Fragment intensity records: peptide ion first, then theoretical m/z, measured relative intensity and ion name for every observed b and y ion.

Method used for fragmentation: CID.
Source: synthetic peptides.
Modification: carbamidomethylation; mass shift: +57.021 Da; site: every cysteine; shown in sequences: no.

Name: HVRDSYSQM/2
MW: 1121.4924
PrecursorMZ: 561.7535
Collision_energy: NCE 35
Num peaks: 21
237.135 10 b2
254.635 1 b4^2+
278.117 4 y2
298.151 1 b5^2+
365.149 9 y3
379.683 6 b6^2+
393.236 4 b3
423.199 17 b7^2+
443.690 1 y7^2+
487.228 100 b8^2+
493.224 1 y8^2+
508.263 16 b4
528.212 2 y4
595.295 4 b5
615.244 3 y5
730.271 3 y6
758.358 26 b6
845.390 15 b7
886.372 25 y7
973.449 8 b8
985.441 9 y8

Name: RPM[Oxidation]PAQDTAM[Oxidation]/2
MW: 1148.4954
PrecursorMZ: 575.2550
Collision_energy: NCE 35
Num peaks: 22
166.053 16 y1
237.090 17 y2
254.161 8 b2
285.147 1 b5^2+
338.138 9 y3
349.176 1 b6^2+
401.197 15 b3
406.690 2 b7^2+
453.165 10 y4
457.213 11 b8^2+
492.732 100 b9^2+
498.249 11 b4
569.286 2 b5
581.224 1 y5
652.261 4 y6
697.345 21 b6
749.313 11 y7
812.372 14 b7
896.349 13 y8
913.420 17 b8
984.457 94 b9
993.402 1 y9

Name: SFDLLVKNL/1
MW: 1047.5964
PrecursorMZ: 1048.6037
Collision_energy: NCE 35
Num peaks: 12
350.135 16 b3
374.240 32 y3
463.219 20 b4
473.308 26 y4
576.303 68 b5
586.392 8 y5
675.371 93 b6
699.476 21 y6
803.466 13 b7
814.503 9 y7
917.509 100 b8
961.572 1 y8

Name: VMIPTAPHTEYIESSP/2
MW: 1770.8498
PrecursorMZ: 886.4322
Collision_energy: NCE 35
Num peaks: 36
290.135 1 y3
344.200 4 b3
419.177 3 y4
424.228 1 b8^2+
441.253 1 b4
474.752 1 b9^2+
531.741 1 y9^2+
532.261 1 y5
542.301 1 b5
580.267 1 y10^2+
613.338 8 b6
620.805 1 b11^2+
666.309 1 y12^2+
677.347 1 b12^2+
714.836 50 y13^2+
741.869 7 b13^2+
771.378 13 y14^2+
785.385 9 b14^2+
824.367 1 y7
828.901 100 b15^2+
836.898 1 y15^2+
847.449 1 b8
925.415 1 y8
948.497 1 b9
1062.474 1 y9
1077.540 4 b10
1159.527 14 y10
1230.564 4 y11
1240.603 6 b11
1331.611 1 y12
1353.687 22 b12
1428.664 31 y13
1482.730 16 b13
1541.748 1 y14
1569.762 11 b14
1656.794 8 b15

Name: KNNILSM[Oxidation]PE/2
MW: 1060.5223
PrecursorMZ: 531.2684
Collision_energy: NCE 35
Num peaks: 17
243.145 1 b2
245.113 74 y2
292.182 1 b5^2+
357.188 5 b3
392.149 20 y3
409.215 1 b7^2+
457.742 15 b8^2+
470.272 27 b4
479.181 31 y4
583.356 42 b5
592.265 28 y5
670.388 20 b6
705.349 4 y6
817.424 100 b7
819.392 8 y7
914.476 8 b8
933.435 3 y8

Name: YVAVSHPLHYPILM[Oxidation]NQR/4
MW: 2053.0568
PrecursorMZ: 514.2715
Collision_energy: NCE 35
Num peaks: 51
175.119 2 y1
209.114 1 y3^2+
263.139 100 b2
282.632 3 y4^2+
303.178 2 y2
329.171 5 b6^2+
334.176 7 b3
335.515 1 b9^3+
339.174 17 y5^2+
377.698 2 b7^2+
389.870 5 b10^3+
396.538 2 y9^3+
417.220 17 y3
422.221 9 b11^3+
433.245 3 b4
434.233 2 y10^3+
434.240 2 b8^2+
444.242 76 y7^2+
466.583 24 y11^3+
502.769 24 b9^2+
520.277 2 b5
525.774 13 y8^2+
546.622 17 b14^3+
564.256 32 y4
584.301 26 b10^2+
584.636 26 b15^3+
594.303 3 y9^2+
627.322 4 b16^3+
632.827 7 b11^2+
650.845 1 y10^2+
657.336 7 b6
677.340 42 y5
689.369 50 b12^2+
699.372 43 y11^2+
745.911 5 b13^2+
754.388 1 b7
767.901 4 y12^2+
790.424 4 y6
811.417 16 y13^2+
819.429 2 b14^2+
860.951 2 y14^2+
867.472 1 b8
876.451 1 b15^2+
887.477 22 y7
896.470 1 y15^2+
940.480 1 b16^2+
1004.531 2 b9
1050.540 1 y8
1167.595 1 b10
1300.683 1 y10
1397.736 1 y11

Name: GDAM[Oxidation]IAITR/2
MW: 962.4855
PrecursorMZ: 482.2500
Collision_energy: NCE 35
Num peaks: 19
173.056 2 b2
175.119 7 y1
230.648 1 y4^2+
244.093 5 b3
276.167 64 y2
287.190 1 y5^2+
360.707 13 y6^2+
389.251 62 y3
391.128 26 b4
396.226 60 y7^2+
453.739 3 y8^2+
460.288 100 y4
504.212 41 b5
573.372 64 y5
575.249 40 b6
688.333 45 b7
720.407 15 y6
789.381 10 b8
791.444 5 y7

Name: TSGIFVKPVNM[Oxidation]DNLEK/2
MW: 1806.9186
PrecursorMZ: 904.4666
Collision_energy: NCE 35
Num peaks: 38
276.155 2 y2
359.193 4 b4
389.239 2 y3
465.276 1 b9^2+
489.732 3 y8^2+
503.282 14 y4
506.261 31 b5
522.298 1 b10^2+
538.258 1 y9^2+
602.306 5 y10^2+
605.329 21 b6
618.309 3 y5
651.840 3 y11^2+
653.329 2 b12^2+
710.350 2 b13^2+
725.374 17 y12^2+
733.424 8 b7
765.345 5 y6
766.893 7 b14^2+
781.916 3 y13^2+
810.427 11 y14^2+
830.477 4 b8
831.414 6 b15^2+
853.943 2 y15^2+
879.388 11 y7
929.545 14 b9
978.456 2 y8
1043.588 3 b10
1075.509 100 y9
1190.624 1 b11
1203.604 40 y10
1302.672 11 y11
1305.651 12 b12
1419.694 4 b13
1449.741 9 y12
1532.778 4 b14
1619.846 1 y14
1661.820 5 b15